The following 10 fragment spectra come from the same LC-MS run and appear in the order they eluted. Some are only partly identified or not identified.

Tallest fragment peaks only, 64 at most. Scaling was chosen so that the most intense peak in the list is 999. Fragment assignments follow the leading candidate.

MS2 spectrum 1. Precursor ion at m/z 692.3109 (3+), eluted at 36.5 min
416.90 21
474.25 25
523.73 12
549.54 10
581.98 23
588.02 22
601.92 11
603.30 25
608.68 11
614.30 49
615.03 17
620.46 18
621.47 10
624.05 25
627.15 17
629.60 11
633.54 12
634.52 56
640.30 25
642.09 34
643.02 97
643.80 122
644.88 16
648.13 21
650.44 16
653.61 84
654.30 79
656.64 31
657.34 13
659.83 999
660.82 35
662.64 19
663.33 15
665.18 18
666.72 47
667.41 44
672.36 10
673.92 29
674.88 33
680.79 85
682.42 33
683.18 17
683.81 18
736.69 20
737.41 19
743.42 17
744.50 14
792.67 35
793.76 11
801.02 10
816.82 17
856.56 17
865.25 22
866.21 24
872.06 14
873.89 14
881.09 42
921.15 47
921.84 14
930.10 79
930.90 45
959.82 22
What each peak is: 930.10 y_16 2+, 603.30 b_5, 643.80 b_17 3+, 881.09 y_16-H3PO4 2+, 659.83 precursor-H3PO4 3+
Best candidate: SEEEQSSAS[Phospho]VKKDETNVK - tentative, 40%; else SEEEQS[Phospho]SASVKKDETNVK - speculative, 25%; else SEEEQSSASVKKDET[Phospho]NVK - speculative, 10%; else SEEEQSS[Phospho]ASVKKDETNVK - speculative, 10%
The site of the modification is ambiguous.

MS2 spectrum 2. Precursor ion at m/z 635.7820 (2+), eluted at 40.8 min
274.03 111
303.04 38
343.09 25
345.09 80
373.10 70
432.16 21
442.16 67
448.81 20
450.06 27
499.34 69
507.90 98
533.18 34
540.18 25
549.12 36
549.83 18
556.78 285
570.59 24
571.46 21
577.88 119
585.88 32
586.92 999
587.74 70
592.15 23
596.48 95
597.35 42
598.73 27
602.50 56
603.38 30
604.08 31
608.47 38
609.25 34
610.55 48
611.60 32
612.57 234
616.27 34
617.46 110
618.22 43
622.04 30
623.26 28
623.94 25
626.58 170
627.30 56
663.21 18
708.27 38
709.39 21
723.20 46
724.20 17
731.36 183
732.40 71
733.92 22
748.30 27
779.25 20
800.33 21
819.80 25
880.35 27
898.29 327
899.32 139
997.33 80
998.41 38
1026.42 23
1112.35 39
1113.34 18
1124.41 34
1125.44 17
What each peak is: 303.04 y_3, 432.16 y_4, 533.18 y_5, 731.36 y_7, 898.29 y_8, 997.33 y_9, 1112.35 y_10, 556.78 y_10 2+, 274.03 b_3, 373.10 b_4, 540.18 b_5, 1124.41 b_11, 616.27 y_6-H2O, 800.33 y_8-H3PO4, 880.35 y_8-H2O, 507.90 y_10-H3PO4 2+, 442.16 b_5-H3PO4, 1026.42 b_11-H3PO4, 345.09 a_4, 586.92 precursor-H3PO4 2+, 626.58 precursor-H2O 2+, 732.40 y_7 isotope, 899.32 y_8 isotope, 998.41 y_9 isotope, 1113.34 y_10 isotope, 1125.44 b_11 isotope
Best candidate: SADVS[Phospho]PTTEGVK - firm, 99%

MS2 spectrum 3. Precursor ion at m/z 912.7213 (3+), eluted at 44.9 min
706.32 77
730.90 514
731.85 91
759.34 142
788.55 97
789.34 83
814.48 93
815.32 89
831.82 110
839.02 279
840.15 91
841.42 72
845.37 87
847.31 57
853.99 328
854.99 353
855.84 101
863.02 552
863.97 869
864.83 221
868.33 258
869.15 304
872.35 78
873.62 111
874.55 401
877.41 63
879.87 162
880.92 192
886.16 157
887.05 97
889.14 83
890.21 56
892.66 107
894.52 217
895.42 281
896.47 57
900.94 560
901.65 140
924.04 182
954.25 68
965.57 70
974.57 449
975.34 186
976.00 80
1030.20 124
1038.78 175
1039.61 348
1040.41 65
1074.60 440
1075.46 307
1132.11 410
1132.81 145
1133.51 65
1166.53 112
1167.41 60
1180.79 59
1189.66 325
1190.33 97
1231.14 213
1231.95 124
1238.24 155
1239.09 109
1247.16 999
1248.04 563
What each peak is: no assignments
Best candidate: no peptide assigned

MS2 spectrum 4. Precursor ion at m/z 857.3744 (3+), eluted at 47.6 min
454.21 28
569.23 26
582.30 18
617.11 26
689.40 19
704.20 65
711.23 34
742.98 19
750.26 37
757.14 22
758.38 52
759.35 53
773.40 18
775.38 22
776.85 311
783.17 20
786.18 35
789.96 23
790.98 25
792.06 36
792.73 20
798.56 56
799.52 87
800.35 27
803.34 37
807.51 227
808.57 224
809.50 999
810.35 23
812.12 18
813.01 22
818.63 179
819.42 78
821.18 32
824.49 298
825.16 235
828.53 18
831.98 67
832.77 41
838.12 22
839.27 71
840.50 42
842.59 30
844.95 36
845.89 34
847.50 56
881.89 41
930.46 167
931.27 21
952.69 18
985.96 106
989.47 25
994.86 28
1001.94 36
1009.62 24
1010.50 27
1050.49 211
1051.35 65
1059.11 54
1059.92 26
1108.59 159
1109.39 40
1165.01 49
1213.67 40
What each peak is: 930.46 y_15 2+, 994.86 y_16 2+, 1059.11 y_17 2+, 1108.59 y_18 2+, 1213.67 y_20 2+, 809.50 y_20 3+, 454.21 b_5, 582.30 b_6, 711.23 b_7, 985.96 y_16-H2O 2+, 776.85 y_20-H3PO4 3+ or y_19 3+, 825.16 precursor-H3PO4 3+
Best candidate: GSPIVQEPEEAS[Phospho]EPKEESS[Phospho]PRK - fair, 65%; else GSPIVQEPEEASEPKEES[Phospho]S[Phospho]PRK - speculative, 15%; else GSPIVQEPEEAS[Phospho]EPKEES[Phospho]SPRK - speculative, 15%
The site of the modification is ambiguous.

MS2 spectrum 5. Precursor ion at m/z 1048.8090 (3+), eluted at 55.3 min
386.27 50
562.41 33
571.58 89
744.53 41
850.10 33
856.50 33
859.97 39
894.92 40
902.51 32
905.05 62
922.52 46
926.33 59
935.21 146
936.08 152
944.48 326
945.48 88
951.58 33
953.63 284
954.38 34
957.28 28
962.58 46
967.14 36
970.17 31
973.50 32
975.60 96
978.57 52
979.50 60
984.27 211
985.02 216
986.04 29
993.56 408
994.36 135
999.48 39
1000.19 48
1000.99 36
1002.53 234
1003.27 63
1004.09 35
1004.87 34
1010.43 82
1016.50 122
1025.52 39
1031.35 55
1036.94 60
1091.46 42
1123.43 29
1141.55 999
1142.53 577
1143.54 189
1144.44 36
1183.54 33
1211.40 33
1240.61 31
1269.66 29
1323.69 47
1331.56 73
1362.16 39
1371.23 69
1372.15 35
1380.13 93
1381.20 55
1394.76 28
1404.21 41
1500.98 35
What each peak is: 386.27 y_4, 744.53 y_8, 973.50 y_10, 1141.55 y_12, 571.58 y_12 2+, 1240.61 y_13, 978.57 y_20 2+, 936.08 y_28 3+, 902.51 b_17 2+, 1002.53 b_19 2+, 1091.46 b_11-H3PO4, 953.63 b_19-H3PO4 2+, 993.56 b_19-H2O 2+, 1380.13 b_27 2+ or b_28-H3PO4 2+, 1016.50 precursor-H3PO4 3+, 1142.53 y_12 isotope
Best candidate: SAT[Phospho]PATDGRAT[Phospho]PATEESTVPATQSSALPAAK - speculative, 30%; else S[Phospho]ATPATDGRAT[Phospho]PATEESTVPATQSSALPAAK - speculative, 20%; else S[Phospho]AT[Phospho]PATDGRATPATEESTVPATQSSALPAAK - speculative, 10%; else SATPAT[Phospho]DGRAT[Phospho]PATEESTVPATQSSALPAAK - speculative, 5%; else another sequence or form - speculative, 35%
The site of the modification is ambiguous.

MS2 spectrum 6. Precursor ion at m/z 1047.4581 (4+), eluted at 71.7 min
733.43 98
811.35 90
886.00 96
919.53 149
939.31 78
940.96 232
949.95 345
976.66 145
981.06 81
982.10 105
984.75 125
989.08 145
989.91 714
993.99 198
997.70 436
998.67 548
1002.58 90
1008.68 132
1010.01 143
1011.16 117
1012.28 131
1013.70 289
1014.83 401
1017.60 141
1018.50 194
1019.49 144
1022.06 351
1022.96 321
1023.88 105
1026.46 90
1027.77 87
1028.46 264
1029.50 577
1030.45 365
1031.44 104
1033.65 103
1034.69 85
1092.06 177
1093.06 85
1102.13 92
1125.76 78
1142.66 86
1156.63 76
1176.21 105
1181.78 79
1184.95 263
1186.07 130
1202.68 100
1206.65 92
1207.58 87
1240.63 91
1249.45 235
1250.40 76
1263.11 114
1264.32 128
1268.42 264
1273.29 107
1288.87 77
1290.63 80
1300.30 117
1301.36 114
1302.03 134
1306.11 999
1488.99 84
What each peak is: no assignments
Best candidate: no reliable match

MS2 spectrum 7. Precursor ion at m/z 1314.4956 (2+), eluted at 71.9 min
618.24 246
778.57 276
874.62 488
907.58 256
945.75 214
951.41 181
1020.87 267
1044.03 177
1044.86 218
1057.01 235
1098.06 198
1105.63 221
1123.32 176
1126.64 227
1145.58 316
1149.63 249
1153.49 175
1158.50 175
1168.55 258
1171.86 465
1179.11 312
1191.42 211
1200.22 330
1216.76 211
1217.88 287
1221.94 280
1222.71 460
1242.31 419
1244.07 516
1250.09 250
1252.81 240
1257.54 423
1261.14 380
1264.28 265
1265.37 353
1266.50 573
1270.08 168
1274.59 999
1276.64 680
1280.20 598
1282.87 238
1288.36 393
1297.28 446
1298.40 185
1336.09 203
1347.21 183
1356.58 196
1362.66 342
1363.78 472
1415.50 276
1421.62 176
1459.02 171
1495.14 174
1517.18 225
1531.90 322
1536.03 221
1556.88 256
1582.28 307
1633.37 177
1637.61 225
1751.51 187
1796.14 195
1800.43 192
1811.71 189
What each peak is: no assignments
Best candidate: no confident match

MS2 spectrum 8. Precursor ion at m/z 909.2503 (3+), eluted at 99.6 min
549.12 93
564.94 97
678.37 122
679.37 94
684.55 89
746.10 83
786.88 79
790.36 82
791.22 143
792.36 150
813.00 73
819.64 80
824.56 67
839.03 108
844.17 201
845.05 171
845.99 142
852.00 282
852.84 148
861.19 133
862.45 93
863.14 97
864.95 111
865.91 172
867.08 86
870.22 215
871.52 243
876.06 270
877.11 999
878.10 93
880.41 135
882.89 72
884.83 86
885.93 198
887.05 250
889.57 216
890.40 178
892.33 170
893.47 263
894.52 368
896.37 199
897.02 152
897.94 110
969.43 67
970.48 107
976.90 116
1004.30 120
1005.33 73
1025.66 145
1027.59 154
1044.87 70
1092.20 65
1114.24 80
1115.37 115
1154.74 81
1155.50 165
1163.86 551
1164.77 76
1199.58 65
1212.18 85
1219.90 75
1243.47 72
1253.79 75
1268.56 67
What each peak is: no assignments
Best candidate: unassigned

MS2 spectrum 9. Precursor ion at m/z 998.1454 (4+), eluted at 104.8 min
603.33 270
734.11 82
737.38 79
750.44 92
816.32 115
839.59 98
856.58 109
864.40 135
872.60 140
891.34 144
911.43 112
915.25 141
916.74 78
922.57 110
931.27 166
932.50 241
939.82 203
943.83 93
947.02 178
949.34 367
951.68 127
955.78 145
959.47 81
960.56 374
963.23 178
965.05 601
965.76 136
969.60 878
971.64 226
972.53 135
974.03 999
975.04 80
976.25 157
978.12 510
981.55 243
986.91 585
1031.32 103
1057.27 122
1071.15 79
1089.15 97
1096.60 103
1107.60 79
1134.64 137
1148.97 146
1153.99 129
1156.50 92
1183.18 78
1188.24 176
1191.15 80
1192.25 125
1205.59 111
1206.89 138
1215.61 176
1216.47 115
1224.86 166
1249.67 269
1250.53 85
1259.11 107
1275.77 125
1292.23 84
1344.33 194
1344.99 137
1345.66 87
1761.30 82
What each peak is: 1205.59 y_11, 603.33 y_11 2+, 872.60 y_17 2+, 1188.24 b_22 2+, 1107.60 y_11-H3PO4, 1259.11 y_23 2+ or b_24 2+, 1344.33 b_26-H3PO4 2+ or b_13, 974.03 precursor-H3PO4 4+
Best candidate: EAQGQEGEEAEEGEEKEEEEGAAATS[Phospho]PPAEEAAS[Phospho]PEK - tentative, 50%; else EAQGQEGEEAEEGEEKEEEEGAAAT[Phospho]SPPAEEAAS[Phospho]PEK - speculative, 5%; else another sequence or form - tentative, 45%
The site of the modification is ambiguous.

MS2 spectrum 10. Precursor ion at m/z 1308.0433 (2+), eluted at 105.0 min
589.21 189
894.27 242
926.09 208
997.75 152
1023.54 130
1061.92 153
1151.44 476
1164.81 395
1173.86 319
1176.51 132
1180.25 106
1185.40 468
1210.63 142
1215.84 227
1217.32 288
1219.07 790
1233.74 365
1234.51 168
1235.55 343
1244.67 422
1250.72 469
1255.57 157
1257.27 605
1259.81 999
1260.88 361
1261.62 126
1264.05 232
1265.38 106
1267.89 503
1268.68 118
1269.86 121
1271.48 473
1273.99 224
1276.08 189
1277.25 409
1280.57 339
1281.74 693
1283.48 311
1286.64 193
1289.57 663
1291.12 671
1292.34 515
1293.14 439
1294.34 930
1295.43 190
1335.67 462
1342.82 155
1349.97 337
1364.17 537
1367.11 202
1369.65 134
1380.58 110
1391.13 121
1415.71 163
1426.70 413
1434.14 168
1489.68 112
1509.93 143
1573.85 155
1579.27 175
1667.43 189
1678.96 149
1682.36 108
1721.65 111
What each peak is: no assignments
Best candidate: not identified

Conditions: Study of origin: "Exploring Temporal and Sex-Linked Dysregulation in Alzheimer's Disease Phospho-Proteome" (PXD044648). The specimen is from Mus musculus. Conditions of this sample: material: hippocampus; time: 9 months of age; extract: TiO2-enriched phosphopeptides. The digest was prepared with trypsin. These are CID spectra acquired on LTQ Orbitrap Elite. MS2 resolution: low (0.5 m/z tolerance).